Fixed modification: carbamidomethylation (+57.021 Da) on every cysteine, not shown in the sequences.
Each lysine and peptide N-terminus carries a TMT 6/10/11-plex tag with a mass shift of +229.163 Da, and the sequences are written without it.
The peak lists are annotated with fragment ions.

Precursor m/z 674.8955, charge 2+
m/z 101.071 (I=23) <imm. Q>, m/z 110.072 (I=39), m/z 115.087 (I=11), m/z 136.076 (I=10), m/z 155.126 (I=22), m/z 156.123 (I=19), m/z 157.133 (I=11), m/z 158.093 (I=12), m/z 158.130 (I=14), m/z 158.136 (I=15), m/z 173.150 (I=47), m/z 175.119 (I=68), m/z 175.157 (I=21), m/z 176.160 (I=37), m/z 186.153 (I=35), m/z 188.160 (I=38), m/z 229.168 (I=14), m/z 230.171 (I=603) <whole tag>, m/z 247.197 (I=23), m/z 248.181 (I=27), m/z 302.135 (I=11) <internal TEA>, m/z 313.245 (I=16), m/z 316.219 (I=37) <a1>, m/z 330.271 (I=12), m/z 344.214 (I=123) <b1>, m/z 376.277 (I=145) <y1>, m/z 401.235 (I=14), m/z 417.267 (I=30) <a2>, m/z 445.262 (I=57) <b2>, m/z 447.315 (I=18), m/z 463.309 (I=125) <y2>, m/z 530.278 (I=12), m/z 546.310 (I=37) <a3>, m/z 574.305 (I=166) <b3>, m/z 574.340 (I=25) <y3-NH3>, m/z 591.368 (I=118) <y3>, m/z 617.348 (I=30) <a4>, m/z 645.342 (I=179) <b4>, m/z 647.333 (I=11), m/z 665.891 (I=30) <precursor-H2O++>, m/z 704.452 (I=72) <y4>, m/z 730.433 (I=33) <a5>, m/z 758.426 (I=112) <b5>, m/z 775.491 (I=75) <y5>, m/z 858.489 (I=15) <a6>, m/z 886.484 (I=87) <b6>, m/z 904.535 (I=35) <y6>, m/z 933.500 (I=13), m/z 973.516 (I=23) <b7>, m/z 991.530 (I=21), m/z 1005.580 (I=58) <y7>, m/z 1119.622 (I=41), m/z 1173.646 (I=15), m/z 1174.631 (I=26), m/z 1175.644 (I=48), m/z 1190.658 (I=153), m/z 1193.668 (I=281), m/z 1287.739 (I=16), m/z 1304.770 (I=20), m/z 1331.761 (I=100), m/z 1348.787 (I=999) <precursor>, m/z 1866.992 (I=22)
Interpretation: NTEALQSK
ID confidence: 99%
Close rivals: none
Elemental formula: C52[13C]8H103N13[15N]2O19
Monoisotopic mass: 1347.7764 Da
Mass error: +0.1 ppm
Explained intensity: 71%
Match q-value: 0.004
From protein: 2,4-dienoyl-CoA reductase [(3E)-enoyl-CoA-producing], mitochondrial (DECR1, Q16698)
Organism: Homo sapiens
Observed mass: 1347.776 Da
Order not shown by the fragments: none

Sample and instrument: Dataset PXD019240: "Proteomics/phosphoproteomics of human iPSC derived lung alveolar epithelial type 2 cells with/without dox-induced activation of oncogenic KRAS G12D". Sample from Homo sapiens. Conditions of this sample: strain: iPSC line with NKX2-1 GFP and SFTPC tdTomato reporters; material: iPSC-derived alveolar epithelial type 2 cells; genotype: doxycycline-inducible KRAS G12D in AAVS1; extract: whole proteome; tmt mix: doxycycline vs vehicle. Digested with trypsin. MS instrument: Q Exactive HF-X. The software merged each recognised isotope cluster into one peak at charge 1.